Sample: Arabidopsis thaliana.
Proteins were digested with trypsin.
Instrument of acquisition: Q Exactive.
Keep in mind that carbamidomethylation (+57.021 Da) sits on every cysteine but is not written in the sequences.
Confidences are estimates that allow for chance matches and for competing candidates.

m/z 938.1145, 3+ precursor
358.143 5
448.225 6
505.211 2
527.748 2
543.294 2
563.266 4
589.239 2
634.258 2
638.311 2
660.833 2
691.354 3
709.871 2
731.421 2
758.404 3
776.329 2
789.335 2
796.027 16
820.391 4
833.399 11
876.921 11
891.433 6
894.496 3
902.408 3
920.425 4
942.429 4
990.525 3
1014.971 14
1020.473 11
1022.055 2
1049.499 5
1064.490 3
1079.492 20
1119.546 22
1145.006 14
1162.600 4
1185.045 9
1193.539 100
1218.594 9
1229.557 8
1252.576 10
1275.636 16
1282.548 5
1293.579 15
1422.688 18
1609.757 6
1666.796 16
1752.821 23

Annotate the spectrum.
y5 at 691.35 | y6 at 820.39 | y7 at 891.43 | y8 at 1020.47 | y9 at 1119.55 | y11 at 1275.64 | y15(2+) at 833.40 | y16 at 1752.82 | y16(2+) at 876.92 | y18(2+) at 1014.97 | y19(2+) at 1079.49 | y20(2+) at 1145.01 | y21(2+) at 1193.54 | y23(2+) at 1293.58 | int PME at 358.14 | int PMEF at 505.21 | int PMEFE at 634.26

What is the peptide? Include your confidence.
LLEAPMEFESGGEFGVVEAEKDWSR - 99%

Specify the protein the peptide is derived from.
Rubisco accumulation factor 1.1, chloroplastic (RAF1.1, Q9LKR8), residues 304 to 328 (not unique: other genes encoding it, 3).

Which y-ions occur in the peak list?
y5, y6, y7, y8, y9, y11, y15, y16, y18, y19, y20, y21 and y23.